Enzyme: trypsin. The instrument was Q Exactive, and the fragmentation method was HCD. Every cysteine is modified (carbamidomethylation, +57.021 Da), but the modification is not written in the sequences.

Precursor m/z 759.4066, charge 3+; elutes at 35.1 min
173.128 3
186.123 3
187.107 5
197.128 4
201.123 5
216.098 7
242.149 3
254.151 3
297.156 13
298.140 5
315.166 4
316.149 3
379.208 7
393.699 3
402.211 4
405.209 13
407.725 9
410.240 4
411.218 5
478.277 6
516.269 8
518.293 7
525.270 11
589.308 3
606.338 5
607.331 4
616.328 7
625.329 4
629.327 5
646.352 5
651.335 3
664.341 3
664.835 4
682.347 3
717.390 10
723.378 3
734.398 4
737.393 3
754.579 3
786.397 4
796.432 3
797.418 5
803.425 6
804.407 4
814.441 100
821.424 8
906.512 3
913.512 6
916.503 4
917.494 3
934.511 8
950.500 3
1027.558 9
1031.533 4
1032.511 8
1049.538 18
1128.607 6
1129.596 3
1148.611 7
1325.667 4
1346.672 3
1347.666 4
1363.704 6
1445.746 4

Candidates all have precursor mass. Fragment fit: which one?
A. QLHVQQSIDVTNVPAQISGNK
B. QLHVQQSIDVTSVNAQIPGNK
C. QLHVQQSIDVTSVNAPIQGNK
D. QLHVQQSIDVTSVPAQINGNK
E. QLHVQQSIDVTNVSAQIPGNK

Choice A (QLHVQQSIDVTNVPAQISGNK). b and y ions matched to peaks: 23 for A, 14 for B, 14 for C, 14 for D and 19 for E.

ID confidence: 99%
Explained peaks:
814.441	y8
1049.538	b9
405.209	y4
297.156	int(PAQ)
525.270	b9++
717.390	y7
1027.558	y10
407.725	y8++
821.424	b7
516.269	b9-H2O++
934.511	b8
1032.511	b9-NH3
616.328	b11-H2O++
1148.611	b10
518.293	y5
379.208	b3
216.098	int(QS)
913.512	y9
1128.607	y11
803.425	b7-H2O
1363.704	b12
478.277	b4
411.218	b7++
606.338	b5
646.352	y6
201.123	int(SI)
298.140	int(SID-H2O)
629.327	y6-NH3
797.418	y8-NH3
1031.533	b9-H2O
804.407	b7-NH3
402.211	b7-H2O++
916.503	b8-H2O
315.166	y6-NH3++
625.329	b11++
1445.746	b13-NH3
1347.666	b12-NH3 M+1
410.240	int(PAQI)
197.128	int(VP)
734.398	b6
1325.667	y13-NH3
173.128	int(SI-CO)
589.308	b5-NH3
723.378	b13-NH3++
682.347	b12++
1346.672	b12-NH3
906.512	a8
242.149	b2
796.432	y8-H2O
917.494	b8-NH3
316.149	int(SID)